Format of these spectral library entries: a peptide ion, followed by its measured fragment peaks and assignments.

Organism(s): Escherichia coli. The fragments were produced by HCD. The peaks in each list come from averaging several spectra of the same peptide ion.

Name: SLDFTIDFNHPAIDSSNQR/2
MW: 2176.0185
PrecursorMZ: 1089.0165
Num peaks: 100
120.081 45 imm. F
121.063 39
173.129 88 a2
175.120 79 y1
201.124 98 b2
235.109 43
242.150 46
249.122 42 internal-FT
302.508 61
303.178 41 y2
313.189 90
316.150 210 b3
317.220 45
330.165 42 internal-TID
346.139 61 internal-DFT-H2O
348.123 64
364.152 54 internal-DFT
400.190 34 y3-NH3
430.305 81
435.226 53 a4
459.223 38
461.207 36
463.214 35 b4
504.255 50 y4
528.251 72
529.261 43
532.246 69
541.321 33
546.259 107 b5-H2O
549.274 38
553.772 31 y10-H2O²⁺
558.365 72
562.778 35 y10²⁺
564.271 68 b5
567.320 41
574.281 42
591.285 483 y5
591.381 41
600.307 49
617.295 35
627.303 30
629.402 98
641.329 35
642.357 54
643.278 33
659.342 50 b6-H2O
660.304 136
670.347 32
684.819 41 y12-NH3²⁺
693.332 88 y12²⁺
706.309 155 y6
728.368 65
730.378 36
738.364 31
742.486 55
750.848 53 y13²⁺
751.340 31 y13²⁺+i
755.384 66
756.358 52
773.384 214
792.381 30 b7
807.390 45 y14²⁺
819.397 70 y7
823.909 69
824.410 77
830.402 36
857.908 43 y15²⁺
886.475 65
890.440 80 y8
923.447 32
931.451 71 y16²⁺
950.506 29
969.482 42 y9-H2O
970.464 68 y9-NH3
987.486 999 y9
987.710 43
989.479 112
1071.582 31
1071.996 38
1072.575 38
1080.021 35 precursor-H2O²⁺
1080.509 124 precursor-NH3²⁺
1124.546 223 y10
1146.564 59
1162.562 70 a10
1190.555 106 b10
1221.572 30 y11-NH3
1232.607 33
1238.606 116 y11
1240.577 44
1359.668 34
1385.658 113 y12
1387.689 38
1404.815 54
1405.794 38
1500.688 164 y13
1550.808 35
1586.757 39 b14
1613.779 71 y14
1714.838 39 y15
Confidence in the match: 99%

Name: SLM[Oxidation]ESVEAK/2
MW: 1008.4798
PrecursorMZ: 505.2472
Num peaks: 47
120.081 51
128.107 42
129.103 236 y1-H2O
130.087 123 y1-NH3
136.076 93
147.113 221 y1
149.045 512
150.046 110
151.042 138
167.056 427
168.056 100
169.053 130
173.129 999 a2
175.119 139
180.102 82
197.130 33
200.140 62 y2-H2O
201.124 172 b2
218.150 237 y2
221.085 82
223.082 60
239.096 111
241.093 75
277.086 89
281.052 174
283.050 210
298.142 43
299.062 598
301.060 794
329.182 102 y3-H2O
343.016 54
344.977 143
346.109 38
346.975 384
347.194 88 y3
359.029 80
361.027 204
373.190 91
400.987 75
415.039 69
417.036 382
418.996 125
446.261 50 y4
533.293 135 y5
662.336 151 y6
745.375 192 y7-CH4SO
809.372 167 y7
Confidence in the match: 99%